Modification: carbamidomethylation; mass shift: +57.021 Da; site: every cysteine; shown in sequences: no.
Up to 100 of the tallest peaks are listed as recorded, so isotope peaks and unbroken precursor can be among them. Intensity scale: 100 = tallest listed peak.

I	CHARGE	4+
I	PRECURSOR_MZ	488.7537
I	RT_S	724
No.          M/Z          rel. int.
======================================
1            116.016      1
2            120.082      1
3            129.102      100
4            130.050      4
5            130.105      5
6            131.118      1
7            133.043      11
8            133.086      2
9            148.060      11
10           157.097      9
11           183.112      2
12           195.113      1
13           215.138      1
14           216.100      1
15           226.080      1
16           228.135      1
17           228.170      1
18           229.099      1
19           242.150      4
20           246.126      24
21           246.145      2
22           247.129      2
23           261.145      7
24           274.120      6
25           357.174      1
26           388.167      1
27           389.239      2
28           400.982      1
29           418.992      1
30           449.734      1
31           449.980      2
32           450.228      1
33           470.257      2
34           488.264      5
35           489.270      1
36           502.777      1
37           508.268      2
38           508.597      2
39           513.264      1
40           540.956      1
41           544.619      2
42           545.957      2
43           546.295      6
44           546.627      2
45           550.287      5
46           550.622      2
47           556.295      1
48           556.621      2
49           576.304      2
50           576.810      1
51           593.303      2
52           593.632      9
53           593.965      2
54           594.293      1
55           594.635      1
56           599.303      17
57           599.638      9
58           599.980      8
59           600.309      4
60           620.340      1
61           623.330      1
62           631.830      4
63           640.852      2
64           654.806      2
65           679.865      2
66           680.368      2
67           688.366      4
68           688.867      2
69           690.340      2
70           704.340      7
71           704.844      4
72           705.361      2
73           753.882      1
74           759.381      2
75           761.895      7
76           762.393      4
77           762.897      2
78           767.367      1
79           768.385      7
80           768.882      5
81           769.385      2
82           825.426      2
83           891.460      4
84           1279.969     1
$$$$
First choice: GVCLNEKSYREQVKIE
How sure: near certain
PTMs: only the fixed ones | Precursor mass error: +1.2 ppm | Backbone bonds with an ion: 8 of 15 | Protein: Insulin-like growth factor-binding protein 5 (IGFBP5, P24593) | Position in protein: 98-113 | Protein's organism: Homo sapiens | Neutral mass: 1950.986 Da
Matched peaks: 148.06 is y1, 261.15 is y2, 389.24 is y3, 576.30 is y9++, 470.26 is y11+++, 761.90 is y12++, 508.27 is y12+++, 545.96 is y13+++, 599.30 is y14+++, 157.10 is b2, 130.05 is y1-H2O, 631.83 is y10-NH3++, 129.10 is a2, 228.14 is int LN, 228.17 is int VK, 246.13 is int CL-CO, 274.12 is int CL, 357.17 is int LNE, 388.17 is int CLN, 133.04 is imm(C(cam)), 130.11 is a2 iso1, 247.13 is int CL-CO iso1, 576.81 is y9++ iso1, 599.64 is y14+++ iso1, 762.39 is y12++ iso1, 762.90 is y12++ iso2

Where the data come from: Source species: Homo sapiens. These are HCD spectra.